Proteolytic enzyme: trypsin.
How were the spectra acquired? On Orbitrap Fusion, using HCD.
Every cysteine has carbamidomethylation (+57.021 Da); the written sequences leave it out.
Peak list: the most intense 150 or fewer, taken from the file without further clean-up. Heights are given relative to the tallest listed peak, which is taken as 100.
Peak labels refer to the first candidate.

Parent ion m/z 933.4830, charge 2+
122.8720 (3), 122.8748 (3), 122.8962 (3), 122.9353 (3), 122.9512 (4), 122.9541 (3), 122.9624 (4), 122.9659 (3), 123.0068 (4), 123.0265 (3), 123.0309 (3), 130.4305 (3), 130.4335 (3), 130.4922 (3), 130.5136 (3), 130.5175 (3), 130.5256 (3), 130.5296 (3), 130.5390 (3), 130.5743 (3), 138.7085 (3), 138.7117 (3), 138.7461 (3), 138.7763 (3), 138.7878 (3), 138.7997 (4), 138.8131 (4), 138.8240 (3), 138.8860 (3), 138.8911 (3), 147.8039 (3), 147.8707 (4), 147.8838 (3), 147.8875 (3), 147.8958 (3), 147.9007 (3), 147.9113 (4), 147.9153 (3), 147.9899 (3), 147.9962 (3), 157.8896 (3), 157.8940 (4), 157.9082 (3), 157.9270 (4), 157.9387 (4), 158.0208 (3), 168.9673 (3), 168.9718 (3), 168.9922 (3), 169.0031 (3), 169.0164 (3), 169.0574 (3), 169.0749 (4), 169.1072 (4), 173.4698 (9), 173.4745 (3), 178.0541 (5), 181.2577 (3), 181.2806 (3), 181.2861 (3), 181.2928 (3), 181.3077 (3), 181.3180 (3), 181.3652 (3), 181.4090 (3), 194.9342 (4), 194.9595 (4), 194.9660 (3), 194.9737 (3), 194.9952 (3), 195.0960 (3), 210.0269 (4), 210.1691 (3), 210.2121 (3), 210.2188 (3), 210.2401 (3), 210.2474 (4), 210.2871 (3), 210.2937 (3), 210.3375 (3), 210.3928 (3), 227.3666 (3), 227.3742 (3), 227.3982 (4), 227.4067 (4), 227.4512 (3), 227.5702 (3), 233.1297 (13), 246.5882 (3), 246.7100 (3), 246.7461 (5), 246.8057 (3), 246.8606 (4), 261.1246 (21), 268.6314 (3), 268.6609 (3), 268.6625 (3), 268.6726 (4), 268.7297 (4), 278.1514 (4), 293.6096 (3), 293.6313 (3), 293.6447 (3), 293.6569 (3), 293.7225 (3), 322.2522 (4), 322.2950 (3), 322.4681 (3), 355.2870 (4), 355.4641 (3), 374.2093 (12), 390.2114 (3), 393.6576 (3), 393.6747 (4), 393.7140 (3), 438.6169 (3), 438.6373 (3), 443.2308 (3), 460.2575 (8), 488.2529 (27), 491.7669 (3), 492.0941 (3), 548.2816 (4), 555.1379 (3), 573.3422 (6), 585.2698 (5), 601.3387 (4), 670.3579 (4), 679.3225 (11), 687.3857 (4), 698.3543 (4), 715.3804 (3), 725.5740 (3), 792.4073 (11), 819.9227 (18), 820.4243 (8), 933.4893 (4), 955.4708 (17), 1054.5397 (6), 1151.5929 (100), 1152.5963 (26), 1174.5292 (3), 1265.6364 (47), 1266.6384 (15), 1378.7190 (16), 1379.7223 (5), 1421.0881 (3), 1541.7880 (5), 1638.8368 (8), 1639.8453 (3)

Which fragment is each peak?
  233.1297 int(PY-CO)
  261.1246 int(PY)
  374.2093 int(IPY)
  390.2114 y4+
  460.2575 a5+
  488.2529 b5+
  548.2816 y6+
  573.3422 a6+
  601.3387 b6+
  679.3225 y7+
  687.3857 a7+
  698.3543 b7-NH3+
  715.3804 b7+
  792.4073 y8+
  819.9227 y15++
  820.4243 y15++ iso1
  933.4893 precursor++
  955.4708 y9+
  1054.5397 y10+
  1151.5929 y11+
  1152.5963 y11+ iso1
  1265.6364 y12+
  1266.6384 y12+ iso1
  1378.7190 y13+
  1379.7223 y13+ iso1
  1541.7880 y14+
  1638.8368 y15+
  1639.8453 y15+ iso1

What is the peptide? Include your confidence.
GGIPYLNPVYLMSASGAR (0.99)

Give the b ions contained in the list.
b5, b6 and b7.

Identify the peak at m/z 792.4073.
Ion y8+ is the peak at m/z 792.4073: the last 8 residues (LMSASGAR), charge 1+.

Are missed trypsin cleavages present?
No, none.

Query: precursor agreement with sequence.
theoretical_mz=933.4826; error=+0.5 ppm.